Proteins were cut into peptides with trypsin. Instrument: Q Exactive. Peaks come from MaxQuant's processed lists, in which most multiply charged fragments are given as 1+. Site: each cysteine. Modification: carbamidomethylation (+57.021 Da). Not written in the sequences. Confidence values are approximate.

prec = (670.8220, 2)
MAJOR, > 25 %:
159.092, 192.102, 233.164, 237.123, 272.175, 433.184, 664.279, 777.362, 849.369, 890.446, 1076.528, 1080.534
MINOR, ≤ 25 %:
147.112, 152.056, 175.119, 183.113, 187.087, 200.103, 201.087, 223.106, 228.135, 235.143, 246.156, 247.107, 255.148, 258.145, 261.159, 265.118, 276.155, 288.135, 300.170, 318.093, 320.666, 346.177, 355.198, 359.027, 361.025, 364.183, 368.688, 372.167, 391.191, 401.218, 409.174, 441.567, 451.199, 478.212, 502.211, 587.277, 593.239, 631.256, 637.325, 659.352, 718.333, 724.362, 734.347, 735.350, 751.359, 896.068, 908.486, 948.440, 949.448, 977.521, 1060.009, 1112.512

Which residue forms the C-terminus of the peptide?
It is lysine (K).

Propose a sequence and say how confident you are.
YTWILADSDEK (prob. 0.99)

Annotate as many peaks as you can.
ion	m/z
y1	147.112
y2	276.155
y4	478.212
y5	593.239
y6	664.279
y7	777.362
y8	890.446
y9	1076.528
b2	265.118
b3	451.199
y2-H2O	258.145
b2-H2O	247.107
b3-H2O	433.184
b5-H2O	659.352
a2	237.123
WI-CO internal	272.175
TW internal	288.135
WI internal	300.170
DSD internal	318.093
TWI internal	401.218
imm(W)	159.092

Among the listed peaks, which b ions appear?
b2 and b3.

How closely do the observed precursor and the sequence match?
The expected m/z is 670.8221, making the error -0.1 ppm.